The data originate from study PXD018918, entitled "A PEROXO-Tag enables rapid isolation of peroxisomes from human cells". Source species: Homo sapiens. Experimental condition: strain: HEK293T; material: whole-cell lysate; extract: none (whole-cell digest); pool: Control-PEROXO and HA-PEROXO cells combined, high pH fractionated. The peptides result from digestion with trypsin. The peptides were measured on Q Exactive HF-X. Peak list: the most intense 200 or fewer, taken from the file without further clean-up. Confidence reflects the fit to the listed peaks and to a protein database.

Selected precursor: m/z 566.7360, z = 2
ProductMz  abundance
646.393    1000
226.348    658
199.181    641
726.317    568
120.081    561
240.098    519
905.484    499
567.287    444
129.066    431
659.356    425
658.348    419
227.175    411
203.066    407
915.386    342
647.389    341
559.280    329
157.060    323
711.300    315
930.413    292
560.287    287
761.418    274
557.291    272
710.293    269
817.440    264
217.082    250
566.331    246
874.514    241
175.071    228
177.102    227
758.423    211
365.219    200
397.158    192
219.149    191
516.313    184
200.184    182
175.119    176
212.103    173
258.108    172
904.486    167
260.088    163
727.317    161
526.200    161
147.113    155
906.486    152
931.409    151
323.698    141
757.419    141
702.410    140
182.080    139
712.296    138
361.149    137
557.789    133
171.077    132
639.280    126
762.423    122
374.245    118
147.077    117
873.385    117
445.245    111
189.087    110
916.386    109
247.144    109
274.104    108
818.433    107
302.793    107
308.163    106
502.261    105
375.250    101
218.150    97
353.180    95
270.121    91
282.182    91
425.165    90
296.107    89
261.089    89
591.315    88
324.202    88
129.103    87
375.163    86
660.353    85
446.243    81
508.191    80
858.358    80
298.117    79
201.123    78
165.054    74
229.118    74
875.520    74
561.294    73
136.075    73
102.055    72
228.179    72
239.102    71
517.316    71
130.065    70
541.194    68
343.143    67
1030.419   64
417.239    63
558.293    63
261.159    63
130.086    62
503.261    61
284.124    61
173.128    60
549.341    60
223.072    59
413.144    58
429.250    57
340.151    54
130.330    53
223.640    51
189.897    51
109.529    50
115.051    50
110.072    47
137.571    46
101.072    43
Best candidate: SDGFSIETC[+45.9877]K
P(correct): 99%
Mods: methylthio (MMTS) blocking on C9; Calculated mass: 1131.4576 Da; Bonds covered: 8 of 9; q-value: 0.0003; Measured neutral mass: 1131.457 Da; Order not fixed by the main ion series: S1-D2
Ions assigned: y1 (147.11); y2 (296.11); y3 (397.16); y4 (526.20); y5 (639.28); y6 (726.32); y7 (873.39); y8 (930.41); b2 (203.07); b3 (260.09); y1-H2O (129.10); y1-NH3 (130.09); y4-H2O (508.19); a2 (175.07); imm(E) (102.06); imm(F) (120.08); y6 iso1 (727.32); y8 iso1 (931.41)